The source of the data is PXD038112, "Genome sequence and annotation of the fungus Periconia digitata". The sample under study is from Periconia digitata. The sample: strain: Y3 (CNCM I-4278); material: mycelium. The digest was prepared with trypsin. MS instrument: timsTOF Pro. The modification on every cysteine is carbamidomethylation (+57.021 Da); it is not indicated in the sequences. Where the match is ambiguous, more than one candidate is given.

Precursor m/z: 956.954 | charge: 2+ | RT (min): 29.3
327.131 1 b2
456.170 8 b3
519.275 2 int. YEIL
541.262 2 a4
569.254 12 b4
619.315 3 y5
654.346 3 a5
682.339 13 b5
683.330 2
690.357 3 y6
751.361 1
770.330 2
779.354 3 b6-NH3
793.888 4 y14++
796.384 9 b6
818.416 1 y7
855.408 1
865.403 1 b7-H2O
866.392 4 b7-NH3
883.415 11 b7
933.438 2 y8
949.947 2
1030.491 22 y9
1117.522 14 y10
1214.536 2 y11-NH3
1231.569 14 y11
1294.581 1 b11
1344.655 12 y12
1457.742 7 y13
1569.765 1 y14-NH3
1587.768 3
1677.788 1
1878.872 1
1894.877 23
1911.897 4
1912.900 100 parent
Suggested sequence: YYEILNSPDQACQLAK
How sure: high
Modifications: only the fixed ones | Chemical formula: C84H129N21O28S | Calculated monoisotopic mass: 1911.9037 Da | Matched intensity: 86% | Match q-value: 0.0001 | Source protein: 14-3-3 domain-containing protein (PDIGIT_LOCUS12876, A0A9W4UN16) | Location: 180-195 | Specificity: one end was not made by the enzyme